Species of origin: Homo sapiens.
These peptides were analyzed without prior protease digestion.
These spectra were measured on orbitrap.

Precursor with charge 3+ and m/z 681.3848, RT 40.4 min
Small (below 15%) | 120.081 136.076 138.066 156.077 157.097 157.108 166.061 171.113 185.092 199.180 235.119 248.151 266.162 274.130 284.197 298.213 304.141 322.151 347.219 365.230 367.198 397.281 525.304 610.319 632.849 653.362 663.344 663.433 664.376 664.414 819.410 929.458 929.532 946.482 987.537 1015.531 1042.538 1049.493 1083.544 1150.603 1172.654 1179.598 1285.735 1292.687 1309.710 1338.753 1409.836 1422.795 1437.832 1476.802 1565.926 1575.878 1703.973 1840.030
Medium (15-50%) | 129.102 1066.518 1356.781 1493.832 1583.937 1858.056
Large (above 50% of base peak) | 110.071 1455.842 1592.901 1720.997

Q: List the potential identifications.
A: SPHKVAIIIPFRNRQEH (0.99)

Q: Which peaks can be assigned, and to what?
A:
156.077 y1+
1083.544 y8+
1309.710 y10+
1422.795 y11+
1493.832 y12+
1592.901 y13+
1720.997 y14+
1858.056 y15+
929.532 y15++
185.092 b2+
322.151 b3+
138.066 y1-H2O+
1066.518 y8-NH3+
1179.598 y9-NH3+
1292.687 y10-NH3+
1476.802 y12-NH3+
1575.878 y13-NH3+
1703.973 y14-NH3+
1840.030 y15-H2O+
304.141 b3-H2O+
157.097 a2+
171.113 VA internal
235.119 PH internal
266.162 HK internal
284.197 VAI internal
298.213 AII internal
365.230 HKV internal
397.281 VAII internal
110.071 H immonium
120.081 F immonium

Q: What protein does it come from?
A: Beta-1,4-galactosyltransferase 1 (B4GALT1, P15291), residues 174 to 190.

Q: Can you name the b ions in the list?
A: b2 and b3.

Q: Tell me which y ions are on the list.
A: y1, y8, y10, y11, y12, y13, y14 and y15.

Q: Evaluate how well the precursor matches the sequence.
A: The m/z should be 681.3851 in theory, so the error is -0.4 ppm.